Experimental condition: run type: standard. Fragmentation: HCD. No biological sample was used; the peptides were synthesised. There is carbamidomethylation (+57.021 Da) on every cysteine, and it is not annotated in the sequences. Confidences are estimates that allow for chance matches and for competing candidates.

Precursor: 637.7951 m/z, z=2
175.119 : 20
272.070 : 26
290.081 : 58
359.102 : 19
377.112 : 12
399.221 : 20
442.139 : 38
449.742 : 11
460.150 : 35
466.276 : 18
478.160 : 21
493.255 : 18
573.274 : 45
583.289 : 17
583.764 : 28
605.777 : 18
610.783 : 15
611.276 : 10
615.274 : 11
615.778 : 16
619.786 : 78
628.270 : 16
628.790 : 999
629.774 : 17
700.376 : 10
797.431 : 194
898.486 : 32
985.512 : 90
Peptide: ECSTPAYYKR
Estimated confidence: almost certain
Chemical formula: C55H83N15O18S | Error: -0.4 ppm
Ion assignments:
175.119: y1
272.070: b2-H2O
290.081: b2
359.102: b3-H2O
377.112: b3
399.221: y6++
449.742: y7++
460.150: b4-H2O
466.276: y3
478.160: b4
493.255: y8++
573.274: y9++
628.790: parent-H2O++
700.376: y5
797.431: y6
898.486: y7
985.512: y8